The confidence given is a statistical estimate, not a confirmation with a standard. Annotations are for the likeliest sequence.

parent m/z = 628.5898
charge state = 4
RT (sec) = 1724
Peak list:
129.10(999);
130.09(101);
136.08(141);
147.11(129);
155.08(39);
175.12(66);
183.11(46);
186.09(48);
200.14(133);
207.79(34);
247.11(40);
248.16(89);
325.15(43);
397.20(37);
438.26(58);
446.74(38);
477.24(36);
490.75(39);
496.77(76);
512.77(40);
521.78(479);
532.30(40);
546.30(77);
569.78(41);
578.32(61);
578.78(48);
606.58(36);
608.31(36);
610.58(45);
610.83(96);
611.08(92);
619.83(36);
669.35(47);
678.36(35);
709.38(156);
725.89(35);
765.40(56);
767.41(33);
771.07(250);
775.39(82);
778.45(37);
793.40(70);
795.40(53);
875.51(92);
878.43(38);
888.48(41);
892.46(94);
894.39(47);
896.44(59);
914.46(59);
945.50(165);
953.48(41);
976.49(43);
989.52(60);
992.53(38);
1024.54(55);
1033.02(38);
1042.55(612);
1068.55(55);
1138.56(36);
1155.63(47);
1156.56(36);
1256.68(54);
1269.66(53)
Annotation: y1 +R (175.12), y8 (914.46), y9 +K (1042.55), y9^2+ (521.78), y10 +L (1155.63), y10^2+ (578.32), y17^2+ (992.53), y8-H2O (896.44), y9-H2O (1024.54), y9-H2O^2+ (512.77)
Candidates:
- NVARSLLMERDALKPN(deam)SPLTER (prob. 45%)
- something unlisted (prob. 55%)

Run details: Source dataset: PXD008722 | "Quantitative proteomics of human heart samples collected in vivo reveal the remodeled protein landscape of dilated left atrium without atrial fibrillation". Material from Homo sapiens was analysed. Digested with trypsin. MS/MS on Q Exactive, fragmentation by HCD.